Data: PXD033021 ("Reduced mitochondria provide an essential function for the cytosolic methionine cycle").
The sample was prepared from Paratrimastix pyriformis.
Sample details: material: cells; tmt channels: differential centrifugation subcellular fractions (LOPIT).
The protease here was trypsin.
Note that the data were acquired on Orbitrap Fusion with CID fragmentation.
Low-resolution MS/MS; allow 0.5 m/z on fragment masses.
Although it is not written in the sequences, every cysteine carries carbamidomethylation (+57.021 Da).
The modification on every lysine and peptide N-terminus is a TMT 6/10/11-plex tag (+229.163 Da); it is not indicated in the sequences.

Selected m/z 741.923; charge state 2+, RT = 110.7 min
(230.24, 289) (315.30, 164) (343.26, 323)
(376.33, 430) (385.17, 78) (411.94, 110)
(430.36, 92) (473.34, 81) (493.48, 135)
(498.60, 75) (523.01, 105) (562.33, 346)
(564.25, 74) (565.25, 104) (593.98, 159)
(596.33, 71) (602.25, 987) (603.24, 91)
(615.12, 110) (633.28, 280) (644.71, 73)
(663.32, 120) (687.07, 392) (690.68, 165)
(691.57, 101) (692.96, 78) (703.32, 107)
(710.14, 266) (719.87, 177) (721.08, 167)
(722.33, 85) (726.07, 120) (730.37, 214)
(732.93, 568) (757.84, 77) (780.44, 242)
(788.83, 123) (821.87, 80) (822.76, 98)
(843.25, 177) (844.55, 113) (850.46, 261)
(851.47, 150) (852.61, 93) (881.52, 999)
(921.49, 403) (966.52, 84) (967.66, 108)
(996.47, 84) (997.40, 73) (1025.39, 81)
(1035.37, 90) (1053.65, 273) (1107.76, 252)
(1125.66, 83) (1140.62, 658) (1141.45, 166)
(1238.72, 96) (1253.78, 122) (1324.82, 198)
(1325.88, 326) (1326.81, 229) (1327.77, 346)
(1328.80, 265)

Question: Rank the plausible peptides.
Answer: ISGDTFAWK (99%)

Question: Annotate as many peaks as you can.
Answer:
* 376.33 = y1
* 562.33 = y2
* 633.28 = y3
* 780.44 = y4
* 881.52 = y5
* 996.47 = y6
* 498.60 = y6 2+
* 1053.65 = y7
* 1140.62 = y8
* 343.26 = b1
* 430.36 = b2
* 602.25 = b4
* 703.32 = b5
* 850.46 = b6
* 921.49 = b7
* 315.30 = a1
* 732.93 = precursor-H2O 2+
* 603.24 = b4 13C
* 851.47 = b6 13C
* 1141.45 = y8 13C

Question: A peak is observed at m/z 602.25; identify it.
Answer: That peak, m/z 602.25, is b4: the first 4 residues (ISGD), charge 1+.

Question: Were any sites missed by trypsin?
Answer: No missed cleavages.

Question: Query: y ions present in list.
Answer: y1, y2, y3, y4, y5, y6, y7 and y8.

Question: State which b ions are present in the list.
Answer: b1, b2, b4, b5, b6 and b7.